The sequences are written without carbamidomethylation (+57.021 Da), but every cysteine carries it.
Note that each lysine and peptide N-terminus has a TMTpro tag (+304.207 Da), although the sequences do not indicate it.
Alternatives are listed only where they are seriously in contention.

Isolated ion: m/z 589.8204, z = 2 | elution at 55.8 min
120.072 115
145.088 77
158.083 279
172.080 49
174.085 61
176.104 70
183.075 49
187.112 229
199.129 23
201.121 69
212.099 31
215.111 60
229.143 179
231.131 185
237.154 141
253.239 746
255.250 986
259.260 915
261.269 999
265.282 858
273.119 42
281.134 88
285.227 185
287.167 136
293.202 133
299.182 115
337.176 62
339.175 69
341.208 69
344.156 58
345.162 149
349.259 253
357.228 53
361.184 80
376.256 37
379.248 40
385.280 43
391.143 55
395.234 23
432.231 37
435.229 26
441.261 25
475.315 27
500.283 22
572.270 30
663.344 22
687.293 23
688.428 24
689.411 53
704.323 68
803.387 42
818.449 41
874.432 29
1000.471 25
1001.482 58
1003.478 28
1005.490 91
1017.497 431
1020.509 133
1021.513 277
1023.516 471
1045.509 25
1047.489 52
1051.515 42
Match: AVDVEADR [90%]
Elemental formula: C43[13C]7H84N12[15N]2O18; Precursor error: -0.1 ppm; Intensity explained: 5%; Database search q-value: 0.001; Measured neutral mass: 1177.626 Da; Order not shown by the fragments: D3-V4, A6-R8
Ions assigned: 361.184 y3; 704.323 y6; 803.387 y7; 376.256 b1; 475.315 b2; 689.411 b4; 818.449 b5; 273.119 y2-NH3; 344.156 y3-NH3; 572.270 y5-NH3; 687.293 y6-NH3

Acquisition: The sample was sourced from Cricetulus griseus. Sample conditions: run type: fraction series; strain: CHO-K1 GS; material: cells; extract: tryptic peptides, high pH reversed-phase fraction; fraction: fraction 1. The peptides come from proteins digested with trypsin. Measurements were performed with timsTOF Pro as the instrument.